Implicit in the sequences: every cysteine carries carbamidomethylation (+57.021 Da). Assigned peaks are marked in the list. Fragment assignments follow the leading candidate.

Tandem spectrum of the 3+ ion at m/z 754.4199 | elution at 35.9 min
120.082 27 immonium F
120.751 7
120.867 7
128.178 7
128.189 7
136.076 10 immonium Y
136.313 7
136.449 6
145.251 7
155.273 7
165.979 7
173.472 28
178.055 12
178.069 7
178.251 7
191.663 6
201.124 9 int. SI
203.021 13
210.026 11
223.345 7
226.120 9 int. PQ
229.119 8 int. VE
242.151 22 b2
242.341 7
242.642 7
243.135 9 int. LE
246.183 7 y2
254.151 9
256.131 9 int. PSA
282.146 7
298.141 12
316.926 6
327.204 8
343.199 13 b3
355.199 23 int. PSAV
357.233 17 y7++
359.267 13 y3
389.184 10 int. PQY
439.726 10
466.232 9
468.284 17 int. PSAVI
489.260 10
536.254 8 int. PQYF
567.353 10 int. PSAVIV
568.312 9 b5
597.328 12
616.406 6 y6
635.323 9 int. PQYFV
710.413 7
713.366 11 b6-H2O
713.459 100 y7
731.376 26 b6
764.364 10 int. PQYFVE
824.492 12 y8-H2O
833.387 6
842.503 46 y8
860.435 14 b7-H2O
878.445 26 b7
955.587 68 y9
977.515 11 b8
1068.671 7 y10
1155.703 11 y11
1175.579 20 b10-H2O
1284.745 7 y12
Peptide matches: {"IQTPQYFVESILEPSAVIVK": "99%"}
Modified residues: none; Molecular formula: C106H169N23O31; Precursor error: +1.1 ppm; Explained intensity: 70%; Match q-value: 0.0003; Source protein: Hypothetical (Diheme) protein (KsCSTR_07890, Q1PZE6); Residues the ladder does not order: I1-Q2, P4-Q5, S15-V17, V19-K20

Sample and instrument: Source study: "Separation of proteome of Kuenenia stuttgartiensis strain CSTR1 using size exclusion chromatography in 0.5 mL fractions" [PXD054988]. Sample source (organism): Candidatus Kuenenia stuttgartensis. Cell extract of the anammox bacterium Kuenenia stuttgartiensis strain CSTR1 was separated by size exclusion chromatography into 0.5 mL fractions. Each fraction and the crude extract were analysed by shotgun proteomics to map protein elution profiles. Sample details: run type: fraction series; strain: CSTR1; material: cell extract; extract: size exclusion fraction F3 (0.5 mL); fraction: F3. The peptides result from digestion with trypsin. Recorded with HCD fragmentation (instrument: Orbitrap Fusion).